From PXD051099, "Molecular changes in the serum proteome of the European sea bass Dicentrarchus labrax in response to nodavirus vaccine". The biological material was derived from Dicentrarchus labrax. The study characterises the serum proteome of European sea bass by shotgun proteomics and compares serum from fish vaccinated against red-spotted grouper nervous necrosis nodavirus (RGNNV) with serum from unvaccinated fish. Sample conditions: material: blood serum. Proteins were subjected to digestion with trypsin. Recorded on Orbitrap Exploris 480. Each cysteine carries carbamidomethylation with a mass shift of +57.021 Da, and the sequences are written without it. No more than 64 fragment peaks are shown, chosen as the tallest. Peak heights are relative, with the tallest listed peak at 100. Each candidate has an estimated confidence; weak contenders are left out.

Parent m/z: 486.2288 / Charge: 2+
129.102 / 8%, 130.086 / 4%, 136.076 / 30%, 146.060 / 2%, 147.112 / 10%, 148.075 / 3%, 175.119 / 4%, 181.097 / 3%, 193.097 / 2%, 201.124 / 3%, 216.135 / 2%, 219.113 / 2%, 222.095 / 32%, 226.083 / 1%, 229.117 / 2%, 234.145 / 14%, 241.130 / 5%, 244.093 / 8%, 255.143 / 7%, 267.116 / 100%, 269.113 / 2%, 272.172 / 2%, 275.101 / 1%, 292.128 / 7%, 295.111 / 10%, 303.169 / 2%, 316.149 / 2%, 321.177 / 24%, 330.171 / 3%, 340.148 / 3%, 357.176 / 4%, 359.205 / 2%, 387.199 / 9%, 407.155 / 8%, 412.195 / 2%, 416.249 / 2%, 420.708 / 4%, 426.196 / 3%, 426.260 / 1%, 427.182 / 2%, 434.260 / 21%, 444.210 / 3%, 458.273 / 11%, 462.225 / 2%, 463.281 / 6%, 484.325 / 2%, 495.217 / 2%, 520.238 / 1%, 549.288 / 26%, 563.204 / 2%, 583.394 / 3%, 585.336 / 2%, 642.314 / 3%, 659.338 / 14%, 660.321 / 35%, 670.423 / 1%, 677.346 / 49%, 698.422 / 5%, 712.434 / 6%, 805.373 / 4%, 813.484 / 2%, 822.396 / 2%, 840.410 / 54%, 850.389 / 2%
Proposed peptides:
  MYQDLSSK 0.99
Formula: C41H66N10O15S; Precursor mass error: +0.1 ppm; Bonds covered: 7 of 7; Protein's organism: Dicentrarchus labrax; Neutral mass: 970.443 Da
Fragment matches: y1 = 147.112, y2 = 234.145, y3 = 321.177, y4 = 434.260, y5 = 549.288, y6 = 677.346, y7 = 840.410, y7^2 = 420.708, b2 = 295.111, y1-H2O = 129.102, y1-NH3 = 130.086, y2-H2O = 216.135, y3-H2O = 303.169, y4-H2O = 416.249, y6-H2O = 659.338, y6-NH3 = 660.321, y6-H2O^2 = 330.171, y7-H2O = 822.396, y7-NH3^2 = 412.195, a2 = 267.116, internal LS = 201.124, internal DL = 229.117, internal QD = 244.093, internal YQ = 292.128, internal DLS = 316.149, internal QDL = 357.176, internal YQD = 407.155, internal QDLS = 444.210, internal YQDL = 520.238, Y immonium = 136.076
Apparently also in the isolation window: TREVVLPR, 2+, precursor 485.30. Ions: y1 = 175.119, y2 = 272.172, b3 = 387.199, y4 = 484.325, y5 = 583.394, b5 = 585.336, b6 = 698.422, y6 = 712.434